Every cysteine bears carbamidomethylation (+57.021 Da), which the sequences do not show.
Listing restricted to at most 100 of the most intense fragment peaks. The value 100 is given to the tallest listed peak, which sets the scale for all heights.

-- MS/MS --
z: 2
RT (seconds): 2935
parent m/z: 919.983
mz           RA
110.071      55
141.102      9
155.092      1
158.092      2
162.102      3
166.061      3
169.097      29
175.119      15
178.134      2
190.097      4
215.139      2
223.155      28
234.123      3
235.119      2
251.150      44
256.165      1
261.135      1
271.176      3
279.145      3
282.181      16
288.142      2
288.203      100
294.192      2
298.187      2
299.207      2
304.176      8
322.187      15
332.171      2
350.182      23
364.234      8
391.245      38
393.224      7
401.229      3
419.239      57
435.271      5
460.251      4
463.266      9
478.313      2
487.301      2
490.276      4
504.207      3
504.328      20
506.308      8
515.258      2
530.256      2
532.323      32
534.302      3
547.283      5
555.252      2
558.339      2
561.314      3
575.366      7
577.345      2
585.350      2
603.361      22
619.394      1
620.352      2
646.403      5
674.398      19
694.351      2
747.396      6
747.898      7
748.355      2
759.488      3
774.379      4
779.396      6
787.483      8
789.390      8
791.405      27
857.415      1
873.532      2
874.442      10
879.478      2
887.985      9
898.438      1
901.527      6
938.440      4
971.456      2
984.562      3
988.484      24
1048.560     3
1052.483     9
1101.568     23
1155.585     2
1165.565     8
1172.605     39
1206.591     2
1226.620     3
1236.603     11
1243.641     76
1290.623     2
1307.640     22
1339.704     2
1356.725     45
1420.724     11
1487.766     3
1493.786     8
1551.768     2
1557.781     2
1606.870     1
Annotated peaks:
mz,ion
110.071,immonium H
141.102,a2
158.092,y1-17
169.097,b2
175.119,y1
223.155,int LH-28
251.150,int LH
256.165,int LAA
271.176,y2-17
282.181,b3
288.203,y2
322.187,int ALH
364.234,int LHL
391.245,a4
393.224,int HLAA
401.229,b4-18
419.239,b4
435.271,int ALHL
460.251,y4
504.207,int PFSGD
504.328,a5
530.256,y5-17
532.323,b5
547.283,y5
575.366,a6
585.350,b6-18
603.361,b6
646.403,a7
674.398,b7
694.351,y6
747.396,y14-64^2+
747.898,y14-64^2+ isotope
759.488,a8
774.379,y7-17
779.396,y14^2+
787.483,b8
791.405,y7
873.532,a9
874.442,y8-64
887.985,p-64^2+
901.527,b9
938.440,y8
984.562,b10-64
988.484,y9-64
1048.560,b10
1052.483,y9
1101.568,y10-64
1165.565,y10
1172.605,y11-64
1236.603,y11
1243.641,y12-64
1290.623,y12-17
1307.640,y12
1356.725,y13-64
1420.724,y13
1487.766,b15-64
1493.786,y14-64
1551.768,b15
1557.781,y14
1606.870,y15-64
Match: PALHLAALNM[Oxidation]PFSGDIR
How sure: high, 99%
Mods: oxidation on M10
Formula: C82H131N23O23S
Monoisotopic mass: 1837.9509 Da
Share of listed intensity explained: 88%
From protein: Collagen alpha-1(XV) chain (COL15A1, P39059)
Protein positions: 1216-1232
Species: Homo sapiens
Precursor neutral mass: 1837.951 Da

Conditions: The sample comes from Homo sapiens. Experimental condition: clinical group: histologically normal; time: adult; material: adrenal gland; extract: SDS-PAGE gel protein fractionation; method: gel fractionation, LTQ Orbitrap Velos; fraction: 25. Digestion of the proteins employed trypsin. Tandem mass spectra were obtained by HCD.